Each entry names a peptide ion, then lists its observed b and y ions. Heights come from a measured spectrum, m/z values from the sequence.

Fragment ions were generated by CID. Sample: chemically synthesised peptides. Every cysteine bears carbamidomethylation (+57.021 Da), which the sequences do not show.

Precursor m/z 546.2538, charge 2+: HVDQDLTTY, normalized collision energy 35
182.0812; 35 y1
237.1346; 3 b2
283.1288; 63 y2
298.1272; 1 b5²⁺
352.1616; 1 b3
354.6692; 2 b6²⁺
384.1765; 38 y3
405.1931; 3 b7²⁺
455.7169; 23 b8²⁺
480.2201; 4 b4
497.2606; 4 y4
595.2471; 4 b5
612.2875; 3 y5
708.3311; 63 b6
740.3461; 1 y6
809.3788; 77 b7
855.3730; 1 y7
910.4265; 100 b8

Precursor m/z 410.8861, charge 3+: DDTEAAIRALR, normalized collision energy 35
175.1190; 1 y1
180.1237; 1 y3²⁺
231.0612; 26 b2
258.1743; 3 y4²⁺
288.2030; 1 y2
314.7163; 4 y5²⁺
332.1089; 5 b3
350.2348; 10 y6²⁺
359.2401; 2 y3
385.7534; 34 y7²⁺
436.7090; 2 b8²⁺
450.2747; 40 y8²⁺
461.1514; 1 b4
500.7986; 100 y9²⁺
515.3412; 1 y4
528.7697; 1 b10²⁺
532.1885; 1 b5
558.3120; 4 y10²⁺
603.2256; 1 b6
628.4253; 1 y5
699.4624; 1 y6
716.3098; 1 b7

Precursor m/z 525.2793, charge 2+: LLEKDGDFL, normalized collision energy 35
227.1754; 29 b2
279.1703; 8 y2
356.2180; 5 b3
386.1978; 5 b7²⁺
394.1973; 2 y3
412.1953; 1 y7²⁺
451.2187; 2 y4
459.7320; 26 b8²⁺
468.7373; 6 y8²⁺
484.3130; 3 b4
566.2457; 2 y5
599.3399; 1 b5
656.3614; 2 b6
694.3406; 13 y6
771.3883; 13 b7
823.3832; 100 y7
918.4567; 24 b8
936.4673; 6 y8

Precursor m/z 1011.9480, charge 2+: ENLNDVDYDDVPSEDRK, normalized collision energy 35
303.2139; 7 y2
357.1768; 1 b3
418.2408; 5 y3
471.2198; 1 b4
473.2354; 1 y8²⁺
547.2834; 1 y4
586.2467; 6 b5
612.2806; 2 y10²⁺
634.3155; 4 y5
685.3151; 6 b6
719.3282; 14 y12²⁺
731.3682; 100 y6
776.8417; 2 y13²⁺
800.3421; 10 b7
830.4366; 68 y7
833.8632; 5 y14²⁺
938.8952; 3 b16²⁺
945.4636; 37 y8
947.4267; 13 y16²⁺
963.4054; 5 b8
1060.4906; 13 y9
1078.4324; 6 b9
1193.4594; 17 b10
1223.5538; 49 y10
1292.5277; 15 b11
1338.5808; 27 y11
1389.5804; 1 b12
1437.6492; 18 y12
1476.6125; 1 b13
1552.6761; 5 y13
1605.6552; 1 b14
1666.7191; 2 y14
1720.6820; 4 b15
1779.8032; 1 y15
1876.7832; 1 b16

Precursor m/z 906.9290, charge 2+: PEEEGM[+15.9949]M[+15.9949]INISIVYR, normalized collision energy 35
338.1823; 24 y2
356.1452; 18 b3
437.2507; 48 y3
485.1878; 26 b4
489.2926; 1 y8²⁺
542.2093; 6 b5
550.3348; 21 y4
636.3279; 3 y10²⁺
637.3668; 100 y5
689.2447; 15 b6
729.3600; 2 y12²⁺
750.4509; 47 y6
836.2801; 9 b7
858.4026; 7 y14²⁺
864.4938; 100 y7
949.3641; 20 b8
977.5778; 37 y8
1063.4071; 14 b9
1124.6133; 26 y9
1176.4911; 28 b10
1263.5232; 13 b11
1271.6487; 8 y10
1328.6702; 29 y11
1376.6072; 21 b12
1457.7126; 14 y12
1475.6757; 9 b13
1586.7552; 5 y13
1638.7390; 6 b14
1715.7979; 1 y14

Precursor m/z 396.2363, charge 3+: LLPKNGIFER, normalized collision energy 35
175.1190; 1 y1
226.1186; 1 y3²⁺
226.6652; 1 b4²⁺
227.1754; 24 b2
282.6606; 1 y4²⁺
304.1616; 1 y2
311.1714; 1 y5²⁺
312.1974; 1 b6²⁺
324.2282; 1 b3
368.1928; 4 y6²⁺
368.7394; 3 b7²⁺
432.2403; 1 y7²⁺
442.2737; 1 b8²⁺
451.2299; 5 y3
452.3231; 1 b4
480.7667; 100 y8²⁺
506.7949; 1 b9²⁺
537.3087; 1 y9²⁺
564.3140; 1 y4
566.3661; 1 b5
621.3355; 1 y5
623.3875; 1 b6
735.3784; 1 y6
736.4716; 1 b7

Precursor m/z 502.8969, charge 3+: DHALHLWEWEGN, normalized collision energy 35
190.0822; 12 y2
219.1108; 1 b4²⁺
253.0931; 1 b2
287.6403; 1 b5²⁺
319.1248; 2 y3
324.1302; 1 b3
344.1823; 1 b6²⁺
437.2143; 2 b4
437.2219; 2 b7²⁺
501.7432; 1 b8²⁺
505.2041; 1 y4
535.7382; 1 y8²⁺
592.2802; 1 y9²⁺
594.7829; 58 b9²⁺
659.3042; 100 b10²⁺
687.8149; 94 b11²⁺
696.3282; 1 y11²⁺
820.3260; 1 y6
873.4366; 2 b7
933.4101; 1 y7
1002.4792; 2 b8
1188.5585; 1 b9

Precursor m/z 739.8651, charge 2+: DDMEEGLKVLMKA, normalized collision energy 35
218.1499; 2 y2
231.0612; 1 b2
345.2226; 1 y6²⁺
349.1904; 2 y3
362.1017; 1 b3
430.2753; 1 y8²⁺
462.2745; 4 y4
491.1442; 3 b4
494.7966; 2 y9²⁺
509.2315; 1 b9²⁺
559.3179; 4 y10²⁺
561.3429; 5 y5
565.7736; 2 b10²⁺
620.1868; 3 b5
624.8381; 14 y11²⁺
631.2938; 2 b11²⁺
677.2083; 5 b6
682.3516; 100 y12²⁺
689.4379; 8 y6
695.3412; 32 b12²⁺
790.2924; 8 b7
802.5219; 2 y7
859.5434; 12 y8
918.3873; 3 b8
988.5859; 8 y9
1017.4557; 7 b9
1117.6285; 4 y10
1130.5398; 9 b10
1248.6691; 1 y11
1261.5803; 11 b11
1363.6960; 1 y12
1389.6753; 1 b12

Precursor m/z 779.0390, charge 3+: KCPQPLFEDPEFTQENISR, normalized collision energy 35
245.1426; 3 y4²⁺
257.6258; 1 b4²⁺
262.1510; 13 y2
289.1329; 2 b2
306.1521; 2 b5²⁺
362.6942; 2 b6²⁺
373.6932; 2 y6²⁺
375.2350; 7 y3
386.1856; 2 b3
424.2170; 5 y7²⁺
436.2284; 6 b7²⁺
489.2780; 24 y4
497.7513; 17 y8²⁺
500.7497; 4 b8²⁺
514.2442; 17 b4
558.2631; 19 b9²⁺
562.2725; 4 y9²⁺
606.7896; 10 b10²⁺
610.7990; 100 y10²⁺
611.2970; 100 b5
618.3206; 37 y5
668.3124; 20 y11²⁺
671.3108; 28 b11²⁺
724.3810; 26 b6
732.8337; 9 y12²⁺
746.3792; 37 y6
795.3689; 14 b13²⁺
806.3679; 14 y13²⁺
847.4268; 40 y7
859.3981; 33 b14²⁺
862.9099; 1 y14²⁺
871.4495; 14 b7
911.4363; 36 y15²⁺
923.9194; 36 b15²⁺
975.4656; 3 y16²⁺
980.9409; 9 b16²⁺
994.4952; 30 y8
1000.4921; 13 b8
1023.9920; 13 y17²⁺
1080.9989; 20 b18²⁺
1115.5190; 55 b9
1123.5378; 4 y9
1212.5718; 1 b10
1220.5906; 20 y10
1335.6176; 6 y11
1341.6144; 9 b11
1464.6602; 3 y12
1488.6827; 2 b12
1589.7305; 2 b13
1611.7285; 1 y13

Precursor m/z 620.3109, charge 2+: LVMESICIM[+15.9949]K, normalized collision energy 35
213.1598; 17 b2
294.1482; 7 y2
344.2002; 5 b3
384.1931; 1 y6²⁺
407.2323; 10 y3
448.7144; 1 y7²⁺
473.2428; 17 b4
514.2347; 100 y8²⁺
560.2748; 10 b5
563.7689; 7 y9²⁺
567.2629; 33 y4
673.3589; 11 b6
680.3470; 18 y5
767.3790; 44 y6
833.3896; 6 b7
896.4216; 36 y7
946.4736; 7 b8
1027.4620; 92 y8
1093.5090; 13 b9
1126.5305; 1 y9

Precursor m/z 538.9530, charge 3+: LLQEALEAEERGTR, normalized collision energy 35
167.0977; 1 y3²⁺
175.1190; 1 y1
227.1754; 6 b2
245.1482; 1 y4²⁺
276.1666; 1 y2
309.6695; 1 y5²⁺
333.1881; 1 y3
355.2340; 2 b3
374.1908; 1 y6²⁺
409.7094; 3 y7²⁺
474.2307; 7 y8²⁺
484.2766; 2 b4
489.2892; 1 y4
530.7727; 14 y9²⁺
555.3137; 1 b5
566.2913; 10 y10²⁺
618.3318; 1 y5
630.8126; 21 y11²⁺
641.8355; 1 b11²⁺
668.3978; 1 b6
670.3463; 1 b12²⁺
694.8419; 100 y12²⁺
747.3744; 1 y6
751.3839; 8 y13²⁺
797.4404; 1 b7
818.4115; 1 y7
868.4775; 1 b8
947.4541; 1 y8
997.5201; 1 b9
1060.5382; 1 y9
1126.5626; 1 b10
1131.5753; 1 y10

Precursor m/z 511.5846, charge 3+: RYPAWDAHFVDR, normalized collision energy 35
145.5766; 1 y2²⁺
160.5895; 1 b2²⁺
175.1190; 15 y1
195.1108; 1 y3²⁺
209.1159; 16 b3²⁺
244.6344; 1 b4²⁺
268.6450; 1 y4²⁺
290.1459; 3 y2
320.1717; 5 b2
337.1745; 1 y5²⁺
337.6741; 49 b5²⁺
372.6930; 93 y6²⁺
389.2143; 28 y3
395.1876; 4 b6²⁺
417.2245; 1 b3
430.7061; 8 b7²⁺
488.2616; 18 b4
499.2356; 23 b8²⁺
523.2462; 2 y8²⁺
536.2827; 100 y4
558.7647; 6 y9²⁺
572.7698; 11 b9²⁺
607.2911; 7 y10²⁺
622.3040; 3 b10²⁺
673.3416; 22 y5
674.3409; 14 b5
679.8174; 25 b11²⁺
688.8228; 8 y11²⁺
744.3787; 7 y6
789.3679; 79 b6
859.4057; 6 y7
860.4050; 39 b7
997.4639; 2 b8
1045.4850; 1 y8
1116.5221; 1 y9
1144.5323; 1 b9
1213.5748; 1 y10
1376.6382; 1 y11